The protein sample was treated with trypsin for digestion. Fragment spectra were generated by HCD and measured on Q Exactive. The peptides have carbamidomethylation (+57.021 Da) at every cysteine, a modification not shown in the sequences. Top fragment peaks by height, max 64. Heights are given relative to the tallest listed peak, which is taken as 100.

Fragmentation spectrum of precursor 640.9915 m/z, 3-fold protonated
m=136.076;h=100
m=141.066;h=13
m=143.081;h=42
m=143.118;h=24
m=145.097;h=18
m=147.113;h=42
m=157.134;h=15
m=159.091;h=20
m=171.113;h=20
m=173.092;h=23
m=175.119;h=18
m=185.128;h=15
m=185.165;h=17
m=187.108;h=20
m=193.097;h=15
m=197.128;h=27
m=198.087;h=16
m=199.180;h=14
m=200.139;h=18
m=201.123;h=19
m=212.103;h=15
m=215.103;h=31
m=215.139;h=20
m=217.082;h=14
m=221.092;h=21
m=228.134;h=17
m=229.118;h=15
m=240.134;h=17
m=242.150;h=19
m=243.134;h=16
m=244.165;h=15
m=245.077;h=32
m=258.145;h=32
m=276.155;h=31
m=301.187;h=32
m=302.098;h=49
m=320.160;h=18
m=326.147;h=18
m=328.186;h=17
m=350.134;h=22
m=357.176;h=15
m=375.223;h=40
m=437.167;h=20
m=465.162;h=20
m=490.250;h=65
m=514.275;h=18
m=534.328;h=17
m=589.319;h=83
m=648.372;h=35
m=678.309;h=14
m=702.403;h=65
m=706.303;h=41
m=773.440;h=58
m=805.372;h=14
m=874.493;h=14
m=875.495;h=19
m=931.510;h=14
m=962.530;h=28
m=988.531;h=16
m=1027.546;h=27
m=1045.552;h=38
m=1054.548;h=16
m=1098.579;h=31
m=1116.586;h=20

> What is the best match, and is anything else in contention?
1) AAVDEGYVAGGGTALVDVEK	99%

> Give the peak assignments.
immonium Y: 136.076
y5: 589.319
y4: 490.250
y6: 702.403
y7: 773.440
int. DEG: 302.098
y1: 147.113
b2: 143.081
b7: 706.303
y3: 375.223
y11: 1045.552
y2-H2O: 258.145
int. DE: 245.077
y2: 276.155
y12-H2O: 1098.579
int. VD: 215.103
y11-H2O: 1027.546
int. AV-CO: 143.118
int. TA: 173.092
int. EGY: 350.134
int. GY: 221.092
int. DEGY: 465.162
int. AV: 171.113
y12: 1116.586
int. VD-CO: 187.108
b3: 242.150
int. VE-CO: 201.123
int. GYV: 320.160
int. TA-CO: 145.097
y11-H2O²⁺: 514.275
int. LVD: 328.186
int. VAG: 228.134
y10: 988.531
int. AL: 185.128
int. GY-CO: 193.097
b4: 357.176
int. VE: 229.118
int. AL-CO: 157.134
b8: 805.372
int. DE-CO: 217.082
y9: 931.510
a7: 678.309
y8: 874.493

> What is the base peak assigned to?
What appears at m/z 136.076 is immonium Y, namely the immonium ion of tyrosine.

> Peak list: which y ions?
y1, y2, y3, y4, y5, y6, y7, y8, y9, y10, y11 and y12.

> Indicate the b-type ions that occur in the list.
b2, b3, b4, b7 and b8.

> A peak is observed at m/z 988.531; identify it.
That peak, m/z 988.531, is y10: the last 10 residues (GGTALVDVEK), charge 1+.